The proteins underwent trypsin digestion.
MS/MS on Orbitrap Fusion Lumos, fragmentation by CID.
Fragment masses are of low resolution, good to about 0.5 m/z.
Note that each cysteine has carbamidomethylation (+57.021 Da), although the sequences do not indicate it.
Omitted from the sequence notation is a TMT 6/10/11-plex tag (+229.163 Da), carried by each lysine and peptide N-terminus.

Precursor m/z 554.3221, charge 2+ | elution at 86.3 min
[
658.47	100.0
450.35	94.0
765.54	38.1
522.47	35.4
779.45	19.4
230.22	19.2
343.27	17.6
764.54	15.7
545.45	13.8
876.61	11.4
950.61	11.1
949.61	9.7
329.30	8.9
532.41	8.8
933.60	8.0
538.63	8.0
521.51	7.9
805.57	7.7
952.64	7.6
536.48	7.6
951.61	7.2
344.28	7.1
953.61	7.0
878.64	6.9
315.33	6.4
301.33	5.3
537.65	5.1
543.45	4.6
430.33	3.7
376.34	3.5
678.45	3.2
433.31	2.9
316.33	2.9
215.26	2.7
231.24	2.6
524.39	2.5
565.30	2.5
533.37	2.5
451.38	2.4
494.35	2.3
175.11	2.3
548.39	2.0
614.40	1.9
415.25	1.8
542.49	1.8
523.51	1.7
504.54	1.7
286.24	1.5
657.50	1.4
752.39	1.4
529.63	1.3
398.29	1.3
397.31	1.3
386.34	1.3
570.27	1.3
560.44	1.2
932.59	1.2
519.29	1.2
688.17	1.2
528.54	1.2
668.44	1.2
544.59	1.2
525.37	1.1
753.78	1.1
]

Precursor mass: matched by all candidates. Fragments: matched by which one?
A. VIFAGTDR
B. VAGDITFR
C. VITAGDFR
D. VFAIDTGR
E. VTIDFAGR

Option: E; peptide: VTIDFAGR.

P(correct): 99%
Annotation:
175.11,y1
215.26,y2-NH3
301.33,a1
329.30,b1
430.33,b2
433.31,y4-NH3
450.35,y4
451.38,y4 iso1
543.45,b3
544.59,b3 iso1
545.45,prec-H2O 2+
565.30,y5
658.47,b4
678.45,y6
779.45,y7
805.57,b5
876.61,b6
933.60,b7